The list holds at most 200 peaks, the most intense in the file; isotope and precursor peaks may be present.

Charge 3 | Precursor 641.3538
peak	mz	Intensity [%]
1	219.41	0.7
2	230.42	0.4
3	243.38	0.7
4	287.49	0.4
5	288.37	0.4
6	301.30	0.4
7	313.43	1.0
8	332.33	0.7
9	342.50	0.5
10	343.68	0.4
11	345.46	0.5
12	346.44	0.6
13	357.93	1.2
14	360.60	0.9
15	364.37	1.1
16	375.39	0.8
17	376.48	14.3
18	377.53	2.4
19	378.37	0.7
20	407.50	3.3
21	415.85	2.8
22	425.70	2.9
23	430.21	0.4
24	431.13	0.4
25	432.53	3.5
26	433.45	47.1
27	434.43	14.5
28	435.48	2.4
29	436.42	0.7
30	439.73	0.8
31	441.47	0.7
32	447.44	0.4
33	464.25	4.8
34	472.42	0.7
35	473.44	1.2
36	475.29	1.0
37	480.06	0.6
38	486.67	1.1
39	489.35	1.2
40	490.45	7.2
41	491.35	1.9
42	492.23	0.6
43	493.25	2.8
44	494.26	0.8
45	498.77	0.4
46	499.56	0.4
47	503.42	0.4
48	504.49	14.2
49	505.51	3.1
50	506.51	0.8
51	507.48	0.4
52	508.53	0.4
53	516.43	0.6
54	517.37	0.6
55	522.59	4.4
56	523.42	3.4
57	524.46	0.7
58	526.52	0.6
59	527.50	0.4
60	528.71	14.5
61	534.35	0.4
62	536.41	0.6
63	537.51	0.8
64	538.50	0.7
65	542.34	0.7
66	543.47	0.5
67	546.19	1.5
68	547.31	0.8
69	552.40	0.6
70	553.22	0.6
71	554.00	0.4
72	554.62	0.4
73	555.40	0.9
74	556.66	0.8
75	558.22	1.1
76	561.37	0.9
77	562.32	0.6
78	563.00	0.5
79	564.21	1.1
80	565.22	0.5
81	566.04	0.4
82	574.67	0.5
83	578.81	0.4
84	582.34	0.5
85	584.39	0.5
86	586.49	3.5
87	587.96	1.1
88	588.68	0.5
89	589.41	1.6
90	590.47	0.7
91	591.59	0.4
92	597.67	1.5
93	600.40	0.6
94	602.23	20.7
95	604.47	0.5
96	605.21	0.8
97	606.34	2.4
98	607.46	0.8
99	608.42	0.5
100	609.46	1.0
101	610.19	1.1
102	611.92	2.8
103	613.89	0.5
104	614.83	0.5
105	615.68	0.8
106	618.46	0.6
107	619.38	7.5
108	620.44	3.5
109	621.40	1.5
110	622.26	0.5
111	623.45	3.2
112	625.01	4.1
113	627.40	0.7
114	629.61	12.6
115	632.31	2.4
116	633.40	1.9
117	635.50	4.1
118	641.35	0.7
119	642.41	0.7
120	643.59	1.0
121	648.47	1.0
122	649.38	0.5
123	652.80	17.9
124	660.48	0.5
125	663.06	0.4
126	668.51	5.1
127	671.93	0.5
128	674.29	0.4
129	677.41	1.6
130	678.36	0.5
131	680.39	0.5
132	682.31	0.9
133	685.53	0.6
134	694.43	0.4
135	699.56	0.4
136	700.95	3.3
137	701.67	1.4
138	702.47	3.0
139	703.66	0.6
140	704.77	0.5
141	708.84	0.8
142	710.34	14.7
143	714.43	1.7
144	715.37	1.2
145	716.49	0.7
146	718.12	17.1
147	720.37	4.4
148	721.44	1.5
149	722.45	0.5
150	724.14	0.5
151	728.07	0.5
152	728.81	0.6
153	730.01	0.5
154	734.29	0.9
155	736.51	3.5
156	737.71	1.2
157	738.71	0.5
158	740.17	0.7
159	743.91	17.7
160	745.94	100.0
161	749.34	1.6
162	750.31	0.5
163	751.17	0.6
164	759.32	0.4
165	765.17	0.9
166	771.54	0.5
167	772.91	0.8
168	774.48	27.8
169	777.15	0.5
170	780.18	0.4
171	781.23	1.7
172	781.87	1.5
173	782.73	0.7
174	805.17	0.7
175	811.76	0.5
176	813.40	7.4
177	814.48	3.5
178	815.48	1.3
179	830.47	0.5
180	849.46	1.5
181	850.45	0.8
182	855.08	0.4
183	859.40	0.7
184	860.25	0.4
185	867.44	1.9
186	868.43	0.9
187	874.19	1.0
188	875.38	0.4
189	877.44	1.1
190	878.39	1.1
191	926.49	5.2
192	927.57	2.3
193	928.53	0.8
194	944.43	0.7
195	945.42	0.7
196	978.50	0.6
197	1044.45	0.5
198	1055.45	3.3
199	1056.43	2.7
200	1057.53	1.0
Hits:
* [+229.1629]-C[+57.0215]NPLVLEFTDAGK[+229.1629]: 0.99
Mass error: +0.6 ppm; Cleavages seen: 8 of 12; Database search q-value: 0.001
Explained peaks: 433.45 is y2+, 602.23 is b8++, 652.80 is b9++ or y10-H2O++, 710.34 is y11++ or b10++, 528.71 is b7++, 376.48 is y1+, 504.49 is y3+, 619.38 is y4+, 813.40 is b5+, 926.49 is b6+, 720.37 is y5+, 620.44 is y4+ isotope, 814.48 is b5+ isotope, 736.51 is b11-H2O++, 505.51 is y3+ isotope, 702.47 is y5-H2O+, 377.53 is y1+ isotope, 927.57 is b6+ isotope, 721.44 is y5+ isotope, 703.66 is y5-H2O+ isotope

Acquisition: The biological source of the sample is Mus musculus. Experimental condition: strain: C2C12; material: myoblast cells; treatment: APEX-galectin-1 proximity labeling; extract: streptavidin enrichment of biotinylated proteins. Protease for the digest: trypsin. Acquisition details: instrument Orbitrap Fusion, fragmentation CID. Fragment masses are of low resolution, good to about 0.5 m/z.